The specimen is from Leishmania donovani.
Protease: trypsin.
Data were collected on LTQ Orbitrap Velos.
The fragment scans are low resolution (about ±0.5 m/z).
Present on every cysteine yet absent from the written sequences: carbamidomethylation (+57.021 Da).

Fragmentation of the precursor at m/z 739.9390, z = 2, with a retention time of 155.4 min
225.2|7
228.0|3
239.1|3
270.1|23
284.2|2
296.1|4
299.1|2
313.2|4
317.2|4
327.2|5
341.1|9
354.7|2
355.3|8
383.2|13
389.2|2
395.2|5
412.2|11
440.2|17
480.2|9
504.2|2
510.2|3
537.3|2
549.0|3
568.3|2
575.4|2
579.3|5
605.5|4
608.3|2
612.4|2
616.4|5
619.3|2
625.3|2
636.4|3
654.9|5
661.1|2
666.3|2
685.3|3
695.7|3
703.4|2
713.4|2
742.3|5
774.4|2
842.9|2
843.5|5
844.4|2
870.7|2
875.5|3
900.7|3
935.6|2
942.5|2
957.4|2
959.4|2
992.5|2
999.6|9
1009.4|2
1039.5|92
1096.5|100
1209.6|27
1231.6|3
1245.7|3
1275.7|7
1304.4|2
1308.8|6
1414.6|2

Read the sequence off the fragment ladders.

The neutral mass calculated from the precursor m/z 739.9390 and charge 2+ is 1477.863 Da.

y series (read from the C-terminus; start 19.018, water plus a proton):
y? 317.2: +298.2 = unidentified residues
y? 480.2: +163.0 = Y
y? 579.3: +99.1 = V
y? 742.3: +163.0 = Y
y? 843.5: +101.2 = T
y? 942.5: +99.0 = V
y? 1039.5: +97.0 = P
y? 1096.5: +57.0 = G
y? 1209.6: +113.1 = L/I
y? 1308.8: +99.2 = V
From: last y ion; to: whole peptide (MH+); difference: 170.1 = possibly A + V, or G + L/I

The b series goes from the N-terminus, and its starting value is a proton (1.007):
b? 270.1: +269.1 = possibly L/I + R
b? 383.2: +113.1 = L/I
b? 440.2: +57.0 = G
b? 537.3: +97.1 = P
b? 636.4: +99.1 = V
b? 999.6: +363.2 = unidentified residues
b? 1275.7: +276.1 = possibly E + F, or E + M(+15.99), or L/I + Y
The gap from the last b ion to the whole peptide (MH+, less water) is 185.2, which corresponds to possibly A + N, or G + K/Q

From b 1275.7, y 317.2 and the neutral mass: 113.0 = L/I

Result: <gap 170.1>VLGPVTYVYL<gap 185.2>, incomplete where a mass is shown. Each L may be isoleucine.

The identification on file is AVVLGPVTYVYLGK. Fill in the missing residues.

170.1 Da is AV, whose residues add up to 170.106.
185.2 Da is GK, whose residues add up to 185.116.
Calculated mass 1477.854 Da; observed 1477.863 Da.

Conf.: 99%
Assignments: 270.1 [b3], 299.1 [y3-H2O], 317.2 [y3], 355.3 [a4], 383.2 [b4], 412.2 [a5], 440.2 [b5], 480.2 [y4], 537.3 [b6], 579.3 [y5], 605.5 [y11++], 608.3 [a7], 636.4 [b7], 654.9 [y12++], 742.3 [y6], 843.5 [y7], 844.4 [y7 13C], 942.5 [y8], 999.6 [b10], 1039.5 [y9], 1096.5 [y10], 1209.6 [y11], 1275.7 [b12], 1308.8 [y12]